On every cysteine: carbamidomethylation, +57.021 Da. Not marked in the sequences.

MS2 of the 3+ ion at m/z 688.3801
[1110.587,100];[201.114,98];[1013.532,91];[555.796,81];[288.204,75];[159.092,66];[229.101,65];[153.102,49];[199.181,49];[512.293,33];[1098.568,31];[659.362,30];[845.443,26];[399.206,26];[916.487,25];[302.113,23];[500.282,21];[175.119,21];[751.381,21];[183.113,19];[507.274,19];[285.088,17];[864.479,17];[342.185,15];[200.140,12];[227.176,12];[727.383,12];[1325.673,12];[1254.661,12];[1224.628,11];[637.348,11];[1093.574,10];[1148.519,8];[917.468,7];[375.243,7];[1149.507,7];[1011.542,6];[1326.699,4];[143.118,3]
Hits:
1. ILPMIGITNPPAWFHSLR (confidence 99%)
PTMs: none; Molecular formula: C98H151N25O22S; Error: -0.1 ppm; Cleavages seen: 11 of 17; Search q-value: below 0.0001
Peak identities: 1110.587 y9; 1013.532 y8; 555.796 y9^2; 288.204 y2; 159.092 imm W; 229.101 int(PM); 199.181 a2; 512.293 y4; 659.362 y5; 845.443 y6; 399.206 int(PMIG); 916.487 y7; 175.119 y1; 507.274 y8^2; 342.185 int(LPM); 227.176 b2; 1325.673 y11; 1224.628 y10
Likely co-fragmented peptide: EVWDMFGVSFINHPDLR (3+, m/z 688.00): 500.282 y4; 751.381 y6; 1011.542 y8; 1098.568 y9; 1254.661 y11

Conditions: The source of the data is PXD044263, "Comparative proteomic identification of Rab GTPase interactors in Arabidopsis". The biological source of the sample is Arabidopsis thaliana. The sample: strain: Col-0; material: roots; treatment: naphthyl acetic acid; dose: 5 µM; time: 3 days after treatment (17 days growth); medium: 0.3x Murashige and Skoog, 1% sucrose, liquid; extract: anti-GFP co-immunoprecipitation of crosslinked microsomes. The protein sample was treated with trypsin for digestion. Recorded on Q Exactive.